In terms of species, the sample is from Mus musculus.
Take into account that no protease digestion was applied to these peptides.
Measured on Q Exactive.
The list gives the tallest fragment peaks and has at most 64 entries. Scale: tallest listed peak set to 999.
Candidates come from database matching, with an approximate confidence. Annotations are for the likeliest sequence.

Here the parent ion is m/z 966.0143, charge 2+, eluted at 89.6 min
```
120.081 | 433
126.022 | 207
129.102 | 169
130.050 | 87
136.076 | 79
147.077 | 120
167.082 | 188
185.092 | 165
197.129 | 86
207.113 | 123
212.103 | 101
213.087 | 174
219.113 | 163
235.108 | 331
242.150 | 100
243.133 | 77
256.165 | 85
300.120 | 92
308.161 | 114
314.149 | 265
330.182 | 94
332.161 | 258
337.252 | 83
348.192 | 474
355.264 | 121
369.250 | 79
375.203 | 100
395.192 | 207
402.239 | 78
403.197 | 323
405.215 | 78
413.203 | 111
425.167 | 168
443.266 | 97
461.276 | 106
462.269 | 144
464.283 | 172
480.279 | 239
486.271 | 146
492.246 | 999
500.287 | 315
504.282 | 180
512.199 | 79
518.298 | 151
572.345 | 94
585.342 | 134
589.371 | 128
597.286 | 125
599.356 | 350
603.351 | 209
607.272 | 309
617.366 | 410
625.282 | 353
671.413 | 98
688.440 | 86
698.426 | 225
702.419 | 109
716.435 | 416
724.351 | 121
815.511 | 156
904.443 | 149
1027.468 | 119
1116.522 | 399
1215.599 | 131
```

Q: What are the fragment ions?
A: 492.246 is y5, 348.192 is b3, 120.081 is F immonium, 716.435 is b7, 617.366 is b6, 1116.522 is y11, 625.282 is int(PDPDSL), 599.356 is b6-18, 235.108 is b2, 403.197 is int(PSFA), 500.287 is b5-18, 314.149 is int(PSF-18), 332.161 is int(PSF), 698.426 is b7-18, 395.192 is y4, 167.082 is int(PS-18), 213.087 is int(PD), 425.167 is int(PDPD), 185.092 is int(PS), 219.113 is int(FA), 518.298 is b5, 904.443 is y9, 1215.599 is y12, 589.371 is a6, 597.286 is int(PDSLPS), 207.113 is a2, 308.161 is y3, 413.203 is int(PDSL), 461.276 is b4, 443.266 is b4-18, 330.182 is b3-18, 300.120 is int(PDS), 197.129 is int(VP), 688.440 is a7, 256.165 is int(GVV), 369.250 is int(IGVV), 512.199 is int(PDPDS)

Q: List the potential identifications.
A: SFLIGVVVPDPDSLPSFAA
ID confidence: very high

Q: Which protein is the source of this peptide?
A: Long-chain-fatty-acid--CoA ligase 5 (Acsl5, Q8JZR0), residues 580 to 598.

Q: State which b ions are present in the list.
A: b2, b3, b4, b5, b6 and b7.